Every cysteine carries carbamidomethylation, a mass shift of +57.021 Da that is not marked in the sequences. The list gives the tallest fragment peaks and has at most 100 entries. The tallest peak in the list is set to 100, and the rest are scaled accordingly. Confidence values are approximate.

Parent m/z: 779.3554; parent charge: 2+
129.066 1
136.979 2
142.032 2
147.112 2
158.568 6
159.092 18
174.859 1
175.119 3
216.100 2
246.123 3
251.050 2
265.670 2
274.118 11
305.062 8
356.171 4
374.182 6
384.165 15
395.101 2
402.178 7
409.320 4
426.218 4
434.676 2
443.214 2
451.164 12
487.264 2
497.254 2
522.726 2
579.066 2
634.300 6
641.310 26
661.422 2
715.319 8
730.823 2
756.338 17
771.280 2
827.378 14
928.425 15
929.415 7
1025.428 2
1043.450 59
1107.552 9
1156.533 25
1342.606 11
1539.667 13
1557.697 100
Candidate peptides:
1. GASWIDTADGSANHR | 99%
Modifications: none | Formula: C64H96N22O24 | Explained intensity: 79% | Cleavages seen: 11 of 14 | Species: Homo sapiens | Measured neutral mass: 1556.696 Da
Assignments:
y1 175.119
y3 426.218
y4 497.254
y6 641.310
y7 756.338
y8 827.378
y9 928.425
y10 1043.450
y11 1156.533
y12 1342.606
y13(2+) 715.319
b2 129.066
b3 216.100
b4 402.178
y10-18 1025.428
b4-18 384.165
a4 374.182
precursor 1557.697
internal SW-28 246.123
internal SW 274.118
Imm-W 159.092

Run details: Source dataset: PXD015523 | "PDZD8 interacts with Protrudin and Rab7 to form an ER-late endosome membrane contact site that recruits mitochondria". Material from Homo sapiens was analysed. The study identifies interaction partners of the ER protein PDZD8 and of Protrudin (ZFYVE27) to characterise an ER–late endosome membrane contact site. Endogenous proteins were immunoprecipitated from crosslinked HCT116 cells with anti-PDZD8 or anti-Protrudin antibodies, or without antibody as control, in three biological replicates each, and analysed by label-free mass spectrometry. Sample conditions: strain: HCT116; material: cells; treatment: DSP crosslinking; extract: immunoprecipitation, on-bead tryptic digest. Proteins were cut into peptides with trypsin. Instrument of acquisition: Q Exactive Plus. The software merged each recognised isotope cluster into one peak at charge 1.